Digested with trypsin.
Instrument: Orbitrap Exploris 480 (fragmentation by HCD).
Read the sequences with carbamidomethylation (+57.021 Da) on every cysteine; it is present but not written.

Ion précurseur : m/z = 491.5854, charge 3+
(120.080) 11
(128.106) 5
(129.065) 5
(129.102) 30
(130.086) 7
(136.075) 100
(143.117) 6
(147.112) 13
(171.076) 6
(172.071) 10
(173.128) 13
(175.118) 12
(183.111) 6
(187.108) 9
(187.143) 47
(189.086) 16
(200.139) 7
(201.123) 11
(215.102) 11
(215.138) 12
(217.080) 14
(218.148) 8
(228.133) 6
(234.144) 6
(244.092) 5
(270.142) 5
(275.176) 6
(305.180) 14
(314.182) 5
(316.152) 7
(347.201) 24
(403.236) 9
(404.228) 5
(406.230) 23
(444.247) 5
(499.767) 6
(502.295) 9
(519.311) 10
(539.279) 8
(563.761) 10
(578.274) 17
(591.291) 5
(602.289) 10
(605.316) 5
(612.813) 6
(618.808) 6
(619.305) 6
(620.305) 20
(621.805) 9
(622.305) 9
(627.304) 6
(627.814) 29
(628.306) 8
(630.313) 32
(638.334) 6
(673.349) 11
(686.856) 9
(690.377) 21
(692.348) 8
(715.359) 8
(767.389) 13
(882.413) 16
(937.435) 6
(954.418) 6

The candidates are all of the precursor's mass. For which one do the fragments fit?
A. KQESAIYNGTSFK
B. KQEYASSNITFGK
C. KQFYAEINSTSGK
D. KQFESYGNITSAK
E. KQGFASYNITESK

Best fit: D

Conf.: secure
Fragment ions:
b2-18^2	120.080
y1-18	129.102
y1-17	130.086
immonium Y	136.075
y1	147.112
y2-18	200.139
y2-17	201.123
y2	218.148
y3	305.180
b3	404.228
y4	406.230
y5-17	502.295
y5	519.311
b5-18	602.289
b11-18^2	619.305
b5	620.305
b11^2	628.306
y7-17	673.349
y7	690.377
b8	954.418